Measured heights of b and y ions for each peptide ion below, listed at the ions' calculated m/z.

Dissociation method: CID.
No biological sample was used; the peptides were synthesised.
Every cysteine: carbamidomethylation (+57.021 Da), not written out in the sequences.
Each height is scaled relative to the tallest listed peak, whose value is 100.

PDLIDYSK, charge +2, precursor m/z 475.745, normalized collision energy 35
147.113 8 y1
213.087 46 b2
234.145 7 y2
313.163 3 y5^2
326.171 31 b3
369.705 2 y6^2
397.208 62 y3
427.219 12 y7^2
439.255 16 b4
512.235 39 y4
554.282 43 b5
625.319 64 y5
717.345 4 b6
738.403 100 y6
804.377 9 b7
853.430 50 y7

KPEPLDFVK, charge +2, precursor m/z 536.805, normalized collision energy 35
226.155 17 b2
246.181 4 y2
355.198 9 b3
359.710 2 y6^2
393.250 54 y3
463.753 4 b8^2
472.758 55 y8^2
508.277 7 y4
565.334 2 b5
621.361 2 y5
680.361 56 b6
718.413 73 y6
827.430 20 b7
847.456 36 y7
926.498 47 b8
944.509 100 y8

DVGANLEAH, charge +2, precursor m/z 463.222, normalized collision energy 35
156.077 3 y1
215.103 33 b2
227.114 4 y2
272.124 8 b3
343.161 11 b4
356.156 17 y3
405.709 3 y8^2
469.241 9 y4
570.288 5 b6
583.283 27 y5
654.321 7 y6
699.331 2 b7
711.342 100 y7
770.368 1 b8

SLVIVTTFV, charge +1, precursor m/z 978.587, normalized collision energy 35
413.276 5 b4
467.250 3 y4
512.344 14 b5
566.318 7 y5
613.392 12 b6
679.403 7 y6
714.440 22 b7
861.508 100 b8

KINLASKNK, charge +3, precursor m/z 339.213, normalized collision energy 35
147.113 9 y1
238.645 9 y4^2
330.706 18 y6^2
387.727 18 y7^2
435.264 36 b8^2
444.269 100 y8^2
469.313 36 b4
476.283 73 y4
547.320 9 y5

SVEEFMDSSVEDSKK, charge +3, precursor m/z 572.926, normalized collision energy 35
187.108 8 b2
445.193 2 b4
497.738 3 y9^2
563.258 5 y10^2
636.792 11 y11^2
701.314 11 y12^2
765.835 100 y13^2

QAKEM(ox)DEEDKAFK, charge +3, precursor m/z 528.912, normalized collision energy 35
183.113 2 y3^2
200.103 1 b2
247.160 7 y4^2
294.181 7 y2
302.642 2 b5^2
304.674 5 y5^2
328.198 4 b3
360.155 8 b6^2
365.218 11 y3
369.195 3 y6^2
424.676 29 b7^2
433.716 23 y7^2
457.241 5 b4
489.198 2 b8^2
491.230 100 y8^2
493.313 10 y4
546.711 2 b9^2
564.747 10 y9^2
604.276 8 b5
608.340 11 y5
610.759 3 b10^2
629.269 9 y10^2
646.277 15 b11^2
693.316 2 y11^2
719.303 48 b6
728.835 44 y12^2
737.383 15 y6
848.345 4 b7
866.425 3 y7
977.388 2 b8
981.452 3 y8
1092.415 4 b9

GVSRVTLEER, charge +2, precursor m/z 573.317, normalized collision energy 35
175.119 13 y1
244.129 8 b3
304.162 76 y2
357.219 5 b7^2
400.230 5 b4
433.204 8 y3
451.756 13 y7^2
486.261 8 b9^2
495.272 18 y8^2
499.299 3 b5
544.807 11 y9^2
546.288 18 y4
600.346 5 b6
647.336 13 y5
713.430 11 b7
746.404 16 y6
842.473 100 b8
902.505 5 y7
971.516 34 b9
989.537 5 y8

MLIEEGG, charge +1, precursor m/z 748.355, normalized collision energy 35
245.132 6 b2
262.103 1 y3
358.216 11 b3
391.146 14 y4
487.258 40 b4
504.230 26 y5
616.301 100 b5
617.314 8 y6
673.323 47 b6

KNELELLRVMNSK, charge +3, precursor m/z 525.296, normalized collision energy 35
234.145 15 y2
240.118 5 y4^2
243.145 3 b2
348.188 3 y3
367.703 1 y6^2
372.188 3 b3
420.745 2 b7^2
479.228 5 y4
480.787 14 y8^2
485.272 2 b4
498.795 2 b8^2
545.308 5 y9^2
548.330 3 b9^2
578.297 3 y5
601.850 30 y10^2
614.314 8 b5
666.371 28 y11^2
670.871 45 b11^2
714.387 15 b12^2
723.393 100 y12^2
727.398 2 b6
734.398 1 y6
840.483 1 b7

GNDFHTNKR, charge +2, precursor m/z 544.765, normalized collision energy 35
172.072 3 b2
175.119 13 y1
286.117 2 b5^2
287.099 15 b3
303.214 6 y2
328.185 14 y5^2
401.720 100 y6^2
417.257 17 y3
434.167 3 b4
457.709 3 b8^2
459.233 25 y7^2
516.255 13 y8^2
518.305 72 y4
571.226 18 b5
655.363 59 y5
672.274 8 b6
786.317 5 b7
802.432 12 y6
914.411 17 b8
917.459 6 y7